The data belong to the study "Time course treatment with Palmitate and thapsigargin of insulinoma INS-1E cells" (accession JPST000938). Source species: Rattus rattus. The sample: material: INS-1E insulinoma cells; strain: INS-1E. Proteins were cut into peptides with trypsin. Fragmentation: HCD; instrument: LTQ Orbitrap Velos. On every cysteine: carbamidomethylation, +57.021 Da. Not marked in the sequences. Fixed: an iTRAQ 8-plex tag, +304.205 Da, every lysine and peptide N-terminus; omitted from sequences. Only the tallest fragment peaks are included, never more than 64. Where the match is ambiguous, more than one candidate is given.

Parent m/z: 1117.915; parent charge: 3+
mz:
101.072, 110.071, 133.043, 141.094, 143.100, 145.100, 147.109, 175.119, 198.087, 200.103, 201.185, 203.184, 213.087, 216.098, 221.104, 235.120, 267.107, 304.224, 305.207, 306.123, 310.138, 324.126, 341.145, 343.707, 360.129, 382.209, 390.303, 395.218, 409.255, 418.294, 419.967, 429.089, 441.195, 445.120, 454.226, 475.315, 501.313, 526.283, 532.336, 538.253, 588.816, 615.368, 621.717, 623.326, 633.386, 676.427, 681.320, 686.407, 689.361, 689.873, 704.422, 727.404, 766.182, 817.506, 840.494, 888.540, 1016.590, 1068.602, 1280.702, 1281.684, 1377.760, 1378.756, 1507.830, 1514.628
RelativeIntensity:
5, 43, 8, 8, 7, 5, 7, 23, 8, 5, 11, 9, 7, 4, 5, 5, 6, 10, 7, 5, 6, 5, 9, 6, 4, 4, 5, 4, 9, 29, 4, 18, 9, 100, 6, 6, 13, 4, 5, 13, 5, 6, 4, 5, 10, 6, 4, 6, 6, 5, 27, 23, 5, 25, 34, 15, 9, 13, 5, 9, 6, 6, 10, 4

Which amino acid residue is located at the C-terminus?
Arginine, i.e. R.

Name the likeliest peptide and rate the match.
LGGTALAQCFSQLGEHPPDLDLPENLVR (confidence 0.99)

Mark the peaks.
y1 = 175.119; y4 = 501.313; y6 = 727.404; y7 = 840.494; y9 = 1068.602; y11 = 1280.702; y12^2 = 689.361; b1 = 418.294; b2 = 475.315; b3 = 532.336; b4 = 633.386; b5 = 704.422; b6 = 817.506; b7 = 888.540; b8 = 1016.590; y9-17^2 = 526.283; b4-18 = 615.368; b5-18 = 686.407; a1 = 390.303; a5 = 676.427; int(SQ-18) = 198.087; int(AQ) = 200.103; int(PD) = 213.087; int(SQ) = 216.098; int(HP) = 235.120; int(EH) = 267.107; int(GEH-18) = 306.123; int(PPD) = 310.138; int(GEH) = 324.126; int(PEN) = 341.145; int(AQC) = 360.129; int(PDLD) = 441.195; int(LPEN) = 454.226; int(PPDLD) = 538.253; immonium Q = 101.072; immonium H = 110.071; immonium C(cam) = 133.043; intact tag = 305.207; y12^2 M+1 = 689.873

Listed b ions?
b1, b2, b3, b4, b5, b6, b7 and b8.

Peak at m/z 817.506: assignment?
m/z 817.506 = b6; the first 6 residues (LGGTAL), charge 1+.

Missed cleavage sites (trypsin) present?
Missed sites: 0.